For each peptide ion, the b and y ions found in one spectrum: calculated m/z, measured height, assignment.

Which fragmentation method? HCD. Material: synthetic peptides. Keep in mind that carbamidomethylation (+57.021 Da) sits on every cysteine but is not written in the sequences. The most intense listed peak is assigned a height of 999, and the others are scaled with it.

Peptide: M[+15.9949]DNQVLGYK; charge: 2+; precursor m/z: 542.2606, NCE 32
147.113,433 [y1]
263.070,125 [b2]
310.176,244 [y2]
367.198,999 [y3]
377.113,114 [b3]
411.229,62 [y7^2+]
480.282,793 [y4]
505.171,115 [b4]
579.350,339 [y5]
604.240,93 [b5]
707.409,289 [y6]
821.452,550 [y7]
936.479,376 [y8]

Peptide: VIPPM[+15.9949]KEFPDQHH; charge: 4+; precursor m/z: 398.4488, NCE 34
156.077,999 [y1]
213.160,155 [b2]
293.136,105 [y2]
317.141,243 [y5^2+]
390.675,29 [y6^2+]
421.194,81 [y3]
427.861,25 [y10^3+]
460.212,31 [y11^3+]
519.244,26 [y8^2+]
536.221,144 [y4]
633.274,325 [y5]
641.288,63 [y10^2+]
718.356,29 [b12^2+]
746.356,46 [y12^2+]
780.342,77 [y6]
909.385,31 [y7]
1037.480,37 [y8]

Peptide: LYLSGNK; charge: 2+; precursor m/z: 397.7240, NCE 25
147.113,52 [y1]
259.650,14 [y5^2+]
261.156,22 [y2]
277.155,300 [b2]
318.177,57 [y3]
341.182,30 [y6^2+]
405.209,289 [y4]
518.293,999 [y5]
681.357,352 [y6]

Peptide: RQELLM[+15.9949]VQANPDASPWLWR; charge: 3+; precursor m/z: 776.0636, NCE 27
175.119,58 [y1]
285.167,12 [b2]
320.692,42 [b5^2+]
361.198,74 [y2]
379.211,60 [y5^2+]
394.210,432 [b6^2+]
414.210,46 [b3]
443.744,201 [b7^2+]
474.282,53 [y3]
507.774,97 [b8^2+]
527.294,96 [b4]
543.292,239 [b9^2+]
564.285,408 [y9^2+]
600.314,30 [b10^2+]
621.307,44 [y10^2+]
640.378,333 [b5]
648.840,16 [b11^2+]
660.362,45 [y4]
757.414,456 [y5]
770.389,73 [y13^2+]
787.413,580 [b6]
844.446,230 [y6]
886.482,308 [b7]
915.484,325 [y7]
1014.540,152 [b8]
1030.510,155 [y8]
1085.577,163 [b9]
1127.563,999 [y9]
1199.620,315 [b10]
1241.606,203 [y10]
1312.643,183 [y11]
1440.702,20 [y12]
1569.769,19 [b14]

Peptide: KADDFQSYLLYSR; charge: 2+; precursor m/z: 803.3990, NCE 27
175.119,211 [y1]
200.139,298 [b2]
262.151,369 [y2]
315.166,515 [b3]
425.214,533 [y3]
430.193,950 [b4]
538.298,495 [y4]
577.262,271 [b5]
591.295,18 [b10^2+]
651.382,380 [y5]
705.320,259 [b6]
739.352,37 [y12^2+]
792.352,150 [b7]
814.446,403 [y6]
901.478,999 [y7]
955.416,127 [b8]
1029.536,687 [y8]
1068.500,186 [b9]
1176.605,846 [y9]
1181.584,231 [b10]
1291.632,423 [y10]
1344.647,107 [b11]
1406.659,642 [y11]
1431.679,32 [b12]
1477.696,682 [y12]

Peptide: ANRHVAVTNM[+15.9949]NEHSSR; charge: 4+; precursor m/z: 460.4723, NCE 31
175.119,42 [y1]
240.127,279 [b4^2+]
243.625,65 [y4^2+]
289.662,424 [b5^2+]
325.180,561 [b6^2+]
342.188,148 [b3]
349.183,320 [y3]
374.714,207 [b7^2+]
425.238,51 [b8^2+]
438.685,66 [y7^2+]
479.247,999 [b4]
482.260,89 [b9^2+]
486.242,446 [y4]
495.707,241 [y8^2+]
546.230,538 [y9^2+]
555.777,61 [b10^2+]
578.316,114 [b5]
595.765,268 [y10^2+]
615.284,157 [y5]
631.283,293 [y11^2+]
649.353,170 [b6]
729.327,149 [y6]
1091.453,58 [y9]